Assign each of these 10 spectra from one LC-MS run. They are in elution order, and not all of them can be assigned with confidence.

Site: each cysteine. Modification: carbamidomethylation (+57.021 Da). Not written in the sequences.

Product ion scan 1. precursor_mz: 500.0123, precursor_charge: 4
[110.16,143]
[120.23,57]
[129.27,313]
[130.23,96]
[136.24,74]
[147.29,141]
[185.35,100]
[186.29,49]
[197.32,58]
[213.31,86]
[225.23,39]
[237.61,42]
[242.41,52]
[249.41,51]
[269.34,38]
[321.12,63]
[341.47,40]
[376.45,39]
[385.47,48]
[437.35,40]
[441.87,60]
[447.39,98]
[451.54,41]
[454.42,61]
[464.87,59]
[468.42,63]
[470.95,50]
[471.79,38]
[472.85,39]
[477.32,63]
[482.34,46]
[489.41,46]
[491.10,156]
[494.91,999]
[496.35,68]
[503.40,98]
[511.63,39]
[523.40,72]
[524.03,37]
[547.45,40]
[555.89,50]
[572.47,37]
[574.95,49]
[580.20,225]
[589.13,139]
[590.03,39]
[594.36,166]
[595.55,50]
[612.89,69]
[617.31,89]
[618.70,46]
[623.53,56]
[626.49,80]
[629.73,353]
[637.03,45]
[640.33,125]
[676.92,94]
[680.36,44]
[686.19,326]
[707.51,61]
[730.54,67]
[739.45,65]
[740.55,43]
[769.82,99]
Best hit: AGEQQETASLELLKEPPR via the M+1 peak
Chance of being right: 50%
Could also be: AGEQQ[Deamidated]ETASLELLKEPPR (prob. 10%); AGEQ[Deamidated]QETASLELLKEPPR (prob. 10%); something unlisted (prob. 30%)
A deamidated peptide is hard to tell from a heavier isotope of the unmodified one.
Annotation under the best match:
[110.16,143] unassigned
[120.23,57] unassigned
[129.27,313] b2
[130.23,96] unassigned
[136.24,74] unassigned
[147.29,141] unassigned
[185.35,100] y3++
[186.29,49] unassigned
[197.32,58] unassigned
[213.31,86] unassigned
[225.23,39] unassigned
[237.61,42] unassigned
[242.41,52] unassigned
[249.41,51] unassigned
[269.34,38] unassigned
[321.12,63] unassigned
[341.47,40] unassigned
[376.45,39] unassigned
[385.47,48] unassigned
[437.35,40] unassigned
[441.87,60] unassigned
[447.39,98] unassigned
[451.54,41] unassigned
[454.42,61] unassigned
[464.87,59] unassigned
[468.42,63] unassigned
[470.95,50] unassigned
[471.79,38] unassigned
[472.85,39] unassigned
[477.32,63] unassigned
[482.34,46] unassigned
[489.41,46] unassigned
[491.10,156] unassigned
[494.91,999] y13+++
[496.35,68] unassigned
[503.40,98] unassigned
[511.63,39] unassigned
[523.40,72] unassigned
[524.03,37] unassigned
[547.45,40] unassigned
[555.89,50] unassigned
[572.47,37] unassigned
[574.95,49] unassigned
[580.20,225] unassigned
[589.13,139] unassigned
[590.03,39] unassigned
[594.36,166] unassigned
[595.55,50] unassigned
[612.89,69] unassigned
[617.31,89] unassigned
[618.70,46] unassigned
[623.53,56] unassigned
[626.49,80] unassigned
[629.73,353] b12++
[637.03,45] unassigned
[640.33,125] unassigned
[676.92,94] b13-H2O++
[680.36,44] unassigned
[686.19,326] b13++
[707.51,61] unassigned
[730.54,67] unassigned
[739.45,65] y6
[740.55,43] unassigned
[769.82,99] unassigned

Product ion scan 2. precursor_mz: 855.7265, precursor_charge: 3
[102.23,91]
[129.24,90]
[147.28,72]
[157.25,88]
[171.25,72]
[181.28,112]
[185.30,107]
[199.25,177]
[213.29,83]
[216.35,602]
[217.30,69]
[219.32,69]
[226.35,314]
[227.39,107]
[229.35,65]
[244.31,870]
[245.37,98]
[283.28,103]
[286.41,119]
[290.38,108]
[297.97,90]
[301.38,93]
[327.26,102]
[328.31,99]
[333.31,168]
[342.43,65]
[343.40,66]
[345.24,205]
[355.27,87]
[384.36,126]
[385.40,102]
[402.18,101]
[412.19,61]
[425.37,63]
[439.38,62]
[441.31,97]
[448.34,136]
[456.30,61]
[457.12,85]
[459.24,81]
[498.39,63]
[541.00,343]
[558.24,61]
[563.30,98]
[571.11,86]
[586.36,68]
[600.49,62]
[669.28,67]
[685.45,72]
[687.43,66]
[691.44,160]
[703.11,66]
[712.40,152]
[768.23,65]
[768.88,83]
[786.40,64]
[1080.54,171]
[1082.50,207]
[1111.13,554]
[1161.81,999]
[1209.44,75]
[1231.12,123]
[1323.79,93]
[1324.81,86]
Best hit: NETGGGEGVEVLVN[Deamidated]EPYEKDDGEK
Chance of being right: 95%
Elemental formula: C107H165N27O46 | Matched intensity: 58% | Cleavages seen: 11 of 23 | Organism: Mus musculus
Annotation:
[102.23,91] unassigned
[129.24,90] y1-H2O
[147.28,72] y1
[157.25,88] unassigned
[171.25,72] unassigned
[181.28,112] unassigned
[185.30,107] unassigned
[199.25,177] unassigned
[213.29,83] unassigned
[216.35,602] a2
[217.30,69] unassigned
[219.32,69] unassigned
[226.35,314] unassigned
[227.39,107] unassigned
[229.35,65] unassigned
[244.31,870] b2
[245.37,98] unassigned
[283.28,103] unassigned
[286.41,119] unassigned
[290.38,108] unassigned
[297.97,90] unassigned
[301.38,93] unassigned
[327.26,102] b3-H2O
[328.31,99] unassigned
[333.31,168] y3
[342.43,65] unassigned
[343.40,66] unassigned
[345.24,205] b3
[355.27,87] unassigned
[384.36,126] unassigned
[385.40,102] unassigned
[402.18,101] b4
[412.19,61] unassigned
[425.37,63] unassigned
[439.38,62] unassigned
[441.31,97] b5-H2O
[448.34,136] y4
[456.30,61] unassigned
[457.12,85] unassigned
[459.24,81] b5
[498.39,63] b6-H2O
[541.00,343] y9++
[558.24,61] unassigned
[563.30,98] y5
[571.11,86] unassigned
[586.36,68] unassigned
[600.49,62] unassigned
[669.28,67] unassigned
[685.45,72] b8-NH3
[687.43,66] unassigned
[691.44,160] y6
[703.11,66] y19+++
[712.40,152] y12++
[768.23,65] unassigned
[768.88,83] unassigned
[786.40,64] unassigned
[1080.54,171] y9
[1082.50,207] y20++
[1111.13,554] y21++
[1161.81,999] y22++
[1209.44,75] unassigned
[1231.12,123] unassigned
[1323.79,93] unassigned
[1324.81,86] unassigned

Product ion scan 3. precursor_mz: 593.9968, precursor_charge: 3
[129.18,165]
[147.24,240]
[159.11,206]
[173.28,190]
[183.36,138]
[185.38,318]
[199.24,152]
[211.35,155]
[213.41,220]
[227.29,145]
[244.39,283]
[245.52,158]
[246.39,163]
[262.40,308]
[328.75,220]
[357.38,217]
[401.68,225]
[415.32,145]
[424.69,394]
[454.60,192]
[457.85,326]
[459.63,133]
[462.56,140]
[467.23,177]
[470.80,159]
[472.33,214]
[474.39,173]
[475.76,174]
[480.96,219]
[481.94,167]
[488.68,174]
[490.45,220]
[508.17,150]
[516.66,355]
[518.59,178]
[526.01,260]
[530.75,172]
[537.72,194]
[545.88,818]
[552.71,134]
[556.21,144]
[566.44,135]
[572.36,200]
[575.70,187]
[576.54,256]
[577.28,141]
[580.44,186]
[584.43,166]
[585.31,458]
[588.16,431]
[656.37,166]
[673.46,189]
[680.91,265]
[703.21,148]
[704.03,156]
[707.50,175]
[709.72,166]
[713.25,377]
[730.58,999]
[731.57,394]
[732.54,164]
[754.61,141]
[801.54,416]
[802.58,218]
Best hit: no confident match

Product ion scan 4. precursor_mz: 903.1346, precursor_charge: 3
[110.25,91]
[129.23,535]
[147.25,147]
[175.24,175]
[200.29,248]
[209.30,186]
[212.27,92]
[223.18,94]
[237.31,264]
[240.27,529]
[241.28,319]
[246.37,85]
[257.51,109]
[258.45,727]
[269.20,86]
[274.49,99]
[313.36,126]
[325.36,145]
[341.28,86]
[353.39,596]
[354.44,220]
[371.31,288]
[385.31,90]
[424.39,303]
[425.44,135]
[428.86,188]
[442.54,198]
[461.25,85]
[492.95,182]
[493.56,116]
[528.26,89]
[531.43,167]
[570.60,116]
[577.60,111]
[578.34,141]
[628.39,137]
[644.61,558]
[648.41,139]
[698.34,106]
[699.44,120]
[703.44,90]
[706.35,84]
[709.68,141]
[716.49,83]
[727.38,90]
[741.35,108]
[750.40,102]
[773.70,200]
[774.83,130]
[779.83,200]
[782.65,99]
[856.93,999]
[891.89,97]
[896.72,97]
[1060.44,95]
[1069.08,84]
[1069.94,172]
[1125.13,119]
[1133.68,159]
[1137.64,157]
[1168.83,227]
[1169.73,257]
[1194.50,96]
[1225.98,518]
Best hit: EQLAQQQVHVEM[Oxidation]DVAKPDLTAALR via the M+1 peak
Chance of being right: 70%
Could also be: EQLAQQQ[Deamidated]VHVEM[Oxidation]DVAKPDLTAALR (prob. 5%); something unlisted (prob. 25%)
Annotation under the best match:
[110.25,91] immonium H
[129.23,535] unassigned
[147.25,147] unassigned
[175.24,175] y1
[200.29,248] unassigned
[209.30,186] unassigned
[212.27,92] unassigned
[223.18,94] unassigned
[237.31,264] unassigned
[240.27,529] b2-H2O
[241.28,319] unassigned
[246.37,85] unassigned
[257.51,109] unassigned
[258.45,727] b2
[269.20,86] unassigned
[274.49,99] unassigned
[313.36,126] unassigned
[325.36,145] unassigned
[341.28,86] unassigned
[353.39,596] b3-H2O
[354.44,220] unassigned
[371.31,288] b3
[385.31,90] unassigned
[424.39,303] y12+++ or b4-H2O
[425.44,135] unassigned
[428.86,188] unassigned
[442.54,198] b4
[461.25,85] unassigned
[492.95,182] y9++
[493.56,116] unassigned
[528.26,89] unassigned
[531.43,167] y5
[570.60,116] b5
[577.60,111] unassigned
[578.34,141] unassigned
[628.39,137] unassigned
[644.61,558] y6
[648.41,139] unassigned
[698.34,106] b6
[699.44,120] unassigned
[703.44,90] unassigned
[706.35,84] unassigned
[709.68,141] unassigned
[716.49,83] unassigned
[727.38,90] unassigned
[741.35,108] unassigned
[750.40,102] unassigned
[773.70,200] y14++
[774.83,130] unassigned
[779.83,200] y21+++
[782.65,99] unassigned
[856.93,999] y8
[891.89,97] y16++
[896.72,97] unassigned
[1060.44,95] unassigned
[1069.08,84] unassigned
[1069.94,172] unassigned
[1125.13,119] unassigned
[1133.68,159] unassigned
[1137.64,157] unassigned
[1168.83,227] y21++
[1169.73,257] unassigned
[1194.50,96] unassigned
[1225.98,518] unassigned

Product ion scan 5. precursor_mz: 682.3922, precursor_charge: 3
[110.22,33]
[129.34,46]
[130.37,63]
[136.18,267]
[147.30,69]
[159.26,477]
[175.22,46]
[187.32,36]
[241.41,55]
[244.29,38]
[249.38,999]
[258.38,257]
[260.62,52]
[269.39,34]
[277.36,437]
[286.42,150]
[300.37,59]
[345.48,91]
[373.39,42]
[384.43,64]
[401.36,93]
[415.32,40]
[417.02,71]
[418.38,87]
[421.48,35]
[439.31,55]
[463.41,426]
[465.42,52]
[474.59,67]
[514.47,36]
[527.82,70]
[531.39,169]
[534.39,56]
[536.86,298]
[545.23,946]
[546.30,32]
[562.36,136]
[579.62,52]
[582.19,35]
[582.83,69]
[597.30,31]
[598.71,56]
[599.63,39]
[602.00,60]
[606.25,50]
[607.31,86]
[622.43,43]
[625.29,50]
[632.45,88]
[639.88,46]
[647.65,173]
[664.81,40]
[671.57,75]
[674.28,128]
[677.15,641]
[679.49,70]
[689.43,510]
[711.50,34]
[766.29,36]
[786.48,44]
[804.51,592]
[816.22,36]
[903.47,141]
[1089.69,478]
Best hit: not identified

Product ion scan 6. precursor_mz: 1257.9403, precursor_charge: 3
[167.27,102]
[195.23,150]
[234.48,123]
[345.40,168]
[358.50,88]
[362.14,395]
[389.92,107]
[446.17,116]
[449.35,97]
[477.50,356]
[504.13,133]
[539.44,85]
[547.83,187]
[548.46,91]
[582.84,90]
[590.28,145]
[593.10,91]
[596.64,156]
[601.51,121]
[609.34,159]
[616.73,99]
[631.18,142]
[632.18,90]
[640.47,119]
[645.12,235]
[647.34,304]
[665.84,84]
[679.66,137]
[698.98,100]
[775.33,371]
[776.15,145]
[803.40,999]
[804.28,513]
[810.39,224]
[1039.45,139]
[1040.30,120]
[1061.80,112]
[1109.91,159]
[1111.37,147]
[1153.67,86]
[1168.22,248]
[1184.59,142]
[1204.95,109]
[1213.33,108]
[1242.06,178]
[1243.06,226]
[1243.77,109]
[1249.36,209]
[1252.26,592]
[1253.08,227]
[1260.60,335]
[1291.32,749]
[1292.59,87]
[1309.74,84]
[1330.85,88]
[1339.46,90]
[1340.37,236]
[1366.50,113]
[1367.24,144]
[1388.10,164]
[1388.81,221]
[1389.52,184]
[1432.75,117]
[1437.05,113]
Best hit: YGPQYGHPPPPPPPPDYGPHADSPVLMVYGLDQSK via the M+1 peak
Chance of being right: 80%
Could also be: something unlisted (prob. 20%)
Annotation:
[167.27,102] unassigned
[195.23,150] unassigned
[234.48,123] unassigned
[345.40,168] unassigned
[358.50,88] unassigned
[362.14,395] y3
[389.92,107] unassigned
[446.17,116] b4
[449.35,97] unassigned
[477.50,356] y4
[504.13,133] unassigned
[539.44,85] unassigned
[547.83,187] b10++
[548.46,91] unassigned
[582.84,90] unassigned
[590.28,145] y5
[593.10,91] unassigned
[596.64,156] b11++
[601.51,121] unassigned
[609.34,159] b5
[616.73,99] unassigned
[631.18,142] unassigned
[632.18,90] unassigned
[640.47,119] unassigned
[645.12,235] b12++
[647.34,304] y6
[665.84,84] unassigned
[679.66,137] unassigned
[698.98,100] unassigned
[775.33,371] a7
[776.15,145] unassigned
[803.40,999] b7
[804.28,513] b7 13C
[810.39,224] y7
[1039.45,139] y19++
[1040.30,120] unassigned
[1061.80,112] unassigned
[1109.91,159] unassigned
[1111.37,147] unassigned
[1153.67,86] y10
[1168.22,248] b22++
[1184.59,142] y33+++ or y22-H2O++
[1204.95,109] unassigned
[1213.33,108] unassigned
[1242.06,178] y23++
[1243.06,226] unassigned
[1243.77,109] unassigned
[1249.36,209] unassigned
[1252.26,592] unassigned
[1253.08,227] unassigned
[1260.60,335] unassigned
[1291.32,749] unassigned
[1292.59,87] unassigned
[1309.74,84] b25++
[1330.85,88] unassigned
[1339.46,90] y25++
[1340.37,236] unassigned
[1366.50,113] b26++
[1367.24,144] unassigned
[1388.10,164] y26++
[1388.81,221] unassigned
[1389.52,184] unassigned
[1432.75,117] unassigned
[1437.05,113] unassigned

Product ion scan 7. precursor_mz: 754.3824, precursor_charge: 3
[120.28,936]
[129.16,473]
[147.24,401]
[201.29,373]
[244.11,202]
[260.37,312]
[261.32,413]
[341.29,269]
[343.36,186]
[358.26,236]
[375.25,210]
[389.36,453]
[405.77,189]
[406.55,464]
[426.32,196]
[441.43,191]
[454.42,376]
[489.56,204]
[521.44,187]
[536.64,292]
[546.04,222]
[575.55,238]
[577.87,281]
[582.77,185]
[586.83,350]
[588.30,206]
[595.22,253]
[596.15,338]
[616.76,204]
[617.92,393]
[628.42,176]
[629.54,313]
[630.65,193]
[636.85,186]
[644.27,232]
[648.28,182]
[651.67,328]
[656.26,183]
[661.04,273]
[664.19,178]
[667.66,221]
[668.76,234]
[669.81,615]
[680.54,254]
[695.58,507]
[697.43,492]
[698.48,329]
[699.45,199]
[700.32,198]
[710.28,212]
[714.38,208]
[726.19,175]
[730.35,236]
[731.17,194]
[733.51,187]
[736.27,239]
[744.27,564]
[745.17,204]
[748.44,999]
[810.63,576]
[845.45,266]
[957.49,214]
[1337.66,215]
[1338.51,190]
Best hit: DLKPENLLFTDENDNLEIK via the M+1 peak
Chance of being right: 65%
Could also be: DLKPENLLFTDEN[Deamidated]DNLEIK (prob. 10%); something unlisted (prob. 25%)
Annotation under the best match:
[120.28,936] immonium F
[129.16,473] y1-H2O
[147.24,401] y1
[201.29,373] a2
[244.11,202] unassigned
[260.37,312] y2
[261.32,413] unassigned
[341.29,269] unassigned
[343.36,186] unassigned
[358.26,236] unassigned
[375.25,210] unassigned
[389.36,453] y3
[405.77,189] b7++
[406.55,464] unassigned
[426.32,196] unassigned
[441.43,191] unassigned
[454.42,376] b4
[489.56,204] unassigned
[521.44,187] unassigned
[536.64,292] unassigned
[546.04,222] unassigned
[575.55,238] unassigned
[577.87,281] unassigned
[582.77,185] unassigned
[586.83,350] unassigned
[588.30,206] unassigned
[595.22,253] unassigned
[596.15,338] y10++
[616.76,204] unassigned
[617.92,393] unassigned
[628.42,176] unassigned
[629.54,313] unassigned
[630.65,193] unassigned
[636.85,186] unassigned
[644.27,232] b11++
[648.28,182] unassigned
[651.67,328] unassigned
[656.26,183] unassigned
[661.04,273] unassigned
[664.19,178] unassigned
[667.66,221] unassigned
[668.76,234] unassigned
[669.81,615] y11++
[680.54,254] b6-NH3
[695.58,507] unassigned
[697.43,492] b6
[698.48,329] unassigned
[699.45,199] unassigned
[700.32,198] unassigned
[710.28,212] unassigned
[714.38,208] unassigned
[726.19,175] y12++
[730.35,236] unassigned
[731.17,194] unassigned
[733.51,187] unassigned
[736.27,239] unassigned
[744.27,564] unassigned
[745.17,204] unassigned
[748.44,999] prec-H2O+++
[810.63,576] b7
[845.45,266] y7
[957.49,214] y8-NH3
[1337.66,215] y11
[1338.51,190] y11 13C

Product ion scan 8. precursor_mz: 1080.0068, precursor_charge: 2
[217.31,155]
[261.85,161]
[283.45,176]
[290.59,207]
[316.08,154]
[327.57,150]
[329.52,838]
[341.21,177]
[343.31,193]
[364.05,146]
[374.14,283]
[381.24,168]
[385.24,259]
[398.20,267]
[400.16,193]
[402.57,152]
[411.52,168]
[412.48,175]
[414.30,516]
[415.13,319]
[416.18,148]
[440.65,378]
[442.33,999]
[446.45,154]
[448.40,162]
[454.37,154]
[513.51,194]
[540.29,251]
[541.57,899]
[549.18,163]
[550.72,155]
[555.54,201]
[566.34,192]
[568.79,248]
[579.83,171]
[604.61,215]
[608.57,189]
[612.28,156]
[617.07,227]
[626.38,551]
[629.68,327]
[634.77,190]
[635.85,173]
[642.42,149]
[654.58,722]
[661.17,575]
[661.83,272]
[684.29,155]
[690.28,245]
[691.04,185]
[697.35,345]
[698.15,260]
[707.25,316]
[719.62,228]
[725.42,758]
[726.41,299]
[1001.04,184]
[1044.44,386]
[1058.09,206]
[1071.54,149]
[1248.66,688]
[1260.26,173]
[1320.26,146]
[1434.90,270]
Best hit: unassigned

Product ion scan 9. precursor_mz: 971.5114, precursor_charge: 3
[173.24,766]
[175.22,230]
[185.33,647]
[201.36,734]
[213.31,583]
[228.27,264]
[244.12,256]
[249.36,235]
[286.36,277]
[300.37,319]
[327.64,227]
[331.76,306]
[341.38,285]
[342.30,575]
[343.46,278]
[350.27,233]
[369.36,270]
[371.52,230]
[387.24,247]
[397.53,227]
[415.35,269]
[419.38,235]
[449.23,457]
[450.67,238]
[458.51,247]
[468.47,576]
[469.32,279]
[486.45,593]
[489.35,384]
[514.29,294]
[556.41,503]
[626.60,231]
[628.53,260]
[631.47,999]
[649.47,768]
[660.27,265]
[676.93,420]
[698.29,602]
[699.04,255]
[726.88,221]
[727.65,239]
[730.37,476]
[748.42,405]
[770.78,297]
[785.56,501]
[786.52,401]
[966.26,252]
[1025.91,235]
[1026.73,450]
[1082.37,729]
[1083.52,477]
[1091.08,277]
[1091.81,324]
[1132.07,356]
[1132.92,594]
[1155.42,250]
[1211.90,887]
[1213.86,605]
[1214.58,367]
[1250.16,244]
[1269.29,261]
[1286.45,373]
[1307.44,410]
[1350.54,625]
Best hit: SIVDAYVLLNLGDSVTTDHISPAGNIAR via the M+1 peak
Chance of being right: 85%
Could also be: something unlisted (prob. 15%)
Elemental formula: C127H207N35O43 | Matched intensity: 34% | Cleavages seen: 12 of 27 | Organism: Mus musculus
Annotation:
[173.24,766] a2
[175.22,230] y1
[185.33,647] unassigned
[201.36,734] b2
[213.31,583] unassigned
[228.27,264] y2-H2O
[244.12,256] unassigned
[249.36,235] unassigned
[286.36,277] unassigned
[300.37,319] b3
[327.64,227] unassigned
[331.76,306] unassigned
[341.38,285] y3-H2O
[342.30,575] unassigned
[343.46,278] unassigned
[350.27,233] unassigned
[369.36,270] unassigned
[371.52,230] unassigned
[387.24,247] unassigned
[397.53,227] unassigned
[415.35,269] b4
[419.38,235] unassigned
[449.23,457] unassigned
[450.67,238] unassigned
[458.51,247] unassigned
[468.47,576] unassigned
[469.32,279] unassigned
[486.45,593] b5
[489.35,384] unassigned
[514.29,294] unassigned
[556.41,503] unassigned
[626.60,231] y12++
[628.53,260] unassigned
[631.47,999] b6-H2O
[649.47,768] b6
[660.27,265] unassigned
[676.93,420] y13++
[698.29,602] y7
[699.04,255] unassigned
[726.88,221] y14++
[727.65,239] unassigned
[730.37,476] unassigned
[748.42,405] b7
[770.78,297] unassigned
[785.56,501] y8
[786.52,401] unassigned
[966.26,252] unassigned
[1025.91,235] unassigned
[1026.73,450] unassigned
[1082.37,729] unassigned
[1083.52,477] unassigned
[1091.08,277] unassigned
[1091.81,324] unassigned
[1132.07,356] y22++
[1132.92,594] unassigned
[1155.42,250] unassigned
[1211.90,887] unassigned
[1213.86,605] y23++
[1214.58,367] unassigned
[1250.16,244] unassigned
[1269.29,261] unassigned
[1286.45,373] unassigned
[1307.44,410] unassigned
[1350.54,625] unassigned

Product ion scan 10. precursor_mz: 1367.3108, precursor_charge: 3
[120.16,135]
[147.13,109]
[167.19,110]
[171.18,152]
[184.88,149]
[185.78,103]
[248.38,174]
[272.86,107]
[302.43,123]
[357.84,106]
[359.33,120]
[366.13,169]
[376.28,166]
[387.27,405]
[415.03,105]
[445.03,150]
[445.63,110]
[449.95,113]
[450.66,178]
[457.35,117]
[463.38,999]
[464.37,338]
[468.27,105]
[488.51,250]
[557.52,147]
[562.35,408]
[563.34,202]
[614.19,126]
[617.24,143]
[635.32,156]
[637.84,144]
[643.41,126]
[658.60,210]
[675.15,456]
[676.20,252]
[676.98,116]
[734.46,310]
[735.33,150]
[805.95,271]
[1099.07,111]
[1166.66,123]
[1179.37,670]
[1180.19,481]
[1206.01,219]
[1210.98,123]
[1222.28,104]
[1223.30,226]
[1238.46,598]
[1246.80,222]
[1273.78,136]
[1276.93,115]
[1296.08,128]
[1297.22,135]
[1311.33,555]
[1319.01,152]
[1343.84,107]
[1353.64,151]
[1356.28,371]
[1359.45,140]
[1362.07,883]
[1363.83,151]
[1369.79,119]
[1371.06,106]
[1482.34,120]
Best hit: QPLQ[Deamidated]FHVFDAEDGATSPSSDTFLGSTECTLGQIVSQTK
Chance of being right: 55%
Could also be: QPLQFHVFDAEDGATSPSSDTFLGSTECTLGQIVSQTK via the M+1 peak (prob. 25%); Q[Deamidated]PLQFHVFDAEDGATSPSSDTFLGSTECTLGQIVSQTK (prob. 5%); something unlisted (prob. 15%)
Annotation under the best match:
[120.16,135] immonium F
[147.13,109] y1
[167.19,110] unassigned
[171.18,152] unassigned
[184.88,149] unassigned
[185.78,103] unassigned
[248.38,174] y2
[272.86,107] unassigned
[302.43,123] unassigned
[357.84,106] unassigned
[359.33,120] y3-NH3
[366.13,169] unassigned
[376.28,166] y3
[387.27,405] unassigned
[415.03,105] unassigned
[445.03,150] unassigned
[445.63,110] unassigned
[449.95,113] unassigned
[450.66,178] unassigned
[457.35,117] unassigned
[463.38,999] y4
[464.37,338] y4 13C
[468.27,105] b4
[488.51,250] unassigned
[557.52,147] b9++
[562.35,408] y5
[563.34,202] y5 13C
[614.19,126] unassigned
[617.24,143] unassigned
[635.32,156] unassigned
[637.84,144] unassigned
[643.41,126] unassigned
[658.60,210] unassigned
[675.15,456] y6
[676.20,252] y6 13C
[676.98,116] unassigned
[734.46,310] b6-H2O
[735.33,150] b6-H2O 13C
[805.95,271] unassigned
[1099.07,111] unassigned
[1166.66,123] b10-H2O
[1179.37,670] unassigned
[1180.19,481] unassigned
[1206.01,219] unassigned
[1210.98,123] unassigned
[1222.28,104] y23++
[1223.30,226] unassigned
[1238.46,598] unassigned
[1246.80,222] b23++
[1273.78,136] unassigned
[1276.93,115] unassigned
[1296.08,128] unassigned
[1297.22,135] unassigned
[1311.33,555] unassigned
[1319.01,152] unassigned
[1343.84,107] unassigned
[1353.64,151] unassigned
[1356.28,371] unassigned
[1359.45,140] unassigned
[1362.07,883] unassigned
[1363.83,151] y12
[1369.79,119] unassigned
[1371.06,106] unassigned
[1482.34,120] unassigned

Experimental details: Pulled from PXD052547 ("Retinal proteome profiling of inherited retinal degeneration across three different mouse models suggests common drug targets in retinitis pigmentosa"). The specimen is from Mus musculus. The study profiles the retinal proteome of three inherited retinal degeneration mouse models (rd10, RhoP23H/WT and Rpe65 knockout) against age- and sex-matched wild-type mice to find shared disease pathways and drug targets in retinitis pigmentosa. Cohorts were raised at two institutions and measured in three facilities with data-dependent or data-independent acquisition. The runs here are P23H heterozygous retinas from one data-dependent acquisition cohort. Sample details: material: retina; genotype: RhoP23H/WT heterozygous; health: retinitis pigmentosa model (autosomal dominant). Proteins were cut into peptides with trypsin. Data were collected with HCD fragmentation on Orbitrap Fusion Lumos. Fragments were measured at unit resolution, so match them within 0.5 m/z.